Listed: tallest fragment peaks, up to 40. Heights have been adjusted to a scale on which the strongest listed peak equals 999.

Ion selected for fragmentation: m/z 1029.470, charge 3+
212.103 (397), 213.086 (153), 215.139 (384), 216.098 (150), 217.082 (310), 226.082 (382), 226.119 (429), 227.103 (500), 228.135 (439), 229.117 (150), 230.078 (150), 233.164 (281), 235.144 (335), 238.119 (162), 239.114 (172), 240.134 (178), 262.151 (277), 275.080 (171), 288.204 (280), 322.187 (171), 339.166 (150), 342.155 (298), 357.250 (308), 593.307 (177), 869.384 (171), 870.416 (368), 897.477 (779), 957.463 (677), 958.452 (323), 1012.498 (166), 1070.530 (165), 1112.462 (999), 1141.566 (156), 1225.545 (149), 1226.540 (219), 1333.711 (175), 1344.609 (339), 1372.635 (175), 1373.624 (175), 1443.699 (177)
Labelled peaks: 216.098: internal SGA; 322.187: y2; 869.384: b7; 870.416: y7; 957.463: y8; 1070.530: y9; 1112.462: b9; 1141.566: y10; 1225.545: b10; 1226.540: b10 iso1; 1372.635: b11
Best hit: FSTFDRDQDLFVQN[Deamidated]C[Carbamidomethyl]AALSSGAFWFR (prob. 50%) / FSTFDRDQDLFVQ[Deamidated]NC[Carbamidomethyl]AALSSGAFWFR (prob. 25%) / FSTFDRDQDLFVQNC[Carbamidomethyl]AALSSGAFWFR picked at isotope +1 (prob. 15%)
Source protein: Microfibril-associated glycoprotein 4 (MFAP4, P55083) | Protein positions: 185-210 | Organism: Homo sapiens | Precursor neutral mass: 3085.388 Da

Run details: This one is from Homo sapiens. Proteolysis was carried out with trypsin. Peptides were fragmented with HCD.